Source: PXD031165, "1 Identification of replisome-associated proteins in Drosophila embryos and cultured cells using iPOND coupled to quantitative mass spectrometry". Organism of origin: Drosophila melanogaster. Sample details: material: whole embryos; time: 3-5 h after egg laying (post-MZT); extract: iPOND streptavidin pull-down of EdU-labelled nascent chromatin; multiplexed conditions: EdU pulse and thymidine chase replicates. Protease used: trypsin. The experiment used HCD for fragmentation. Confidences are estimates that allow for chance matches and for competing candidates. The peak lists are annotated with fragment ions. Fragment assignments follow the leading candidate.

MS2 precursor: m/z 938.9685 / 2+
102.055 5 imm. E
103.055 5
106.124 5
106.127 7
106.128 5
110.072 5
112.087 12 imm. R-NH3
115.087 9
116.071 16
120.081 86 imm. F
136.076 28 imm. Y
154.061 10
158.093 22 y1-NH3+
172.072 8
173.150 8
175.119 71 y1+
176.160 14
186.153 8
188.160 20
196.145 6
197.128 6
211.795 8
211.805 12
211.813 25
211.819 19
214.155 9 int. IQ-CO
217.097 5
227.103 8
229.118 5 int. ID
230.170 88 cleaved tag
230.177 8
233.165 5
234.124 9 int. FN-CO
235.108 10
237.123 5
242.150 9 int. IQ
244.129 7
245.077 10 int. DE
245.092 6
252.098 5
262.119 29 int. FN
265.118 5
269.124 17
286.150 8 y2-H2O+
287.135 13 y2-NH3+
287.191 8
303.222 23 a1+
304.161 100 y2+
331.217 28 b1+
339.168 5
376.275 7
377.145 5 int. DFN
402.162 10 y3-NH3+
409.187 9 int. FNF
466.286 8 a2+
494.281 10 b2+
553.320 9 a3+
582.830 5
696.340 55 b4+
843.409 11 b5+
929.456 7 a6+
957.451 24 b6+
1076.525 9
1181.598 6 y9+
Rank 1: (tmt)-TYSDFNFIQIDER (confidence 0.99)
Formula: C82[13C]4H126N19[15N]O27
Monoisotopic mass: 1875.9206 Da
Precursor error: +1.0 ppm
Bond coverage: 7 of 12
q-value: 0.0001
Order not shown by the fragments: S3-D4, F7-D11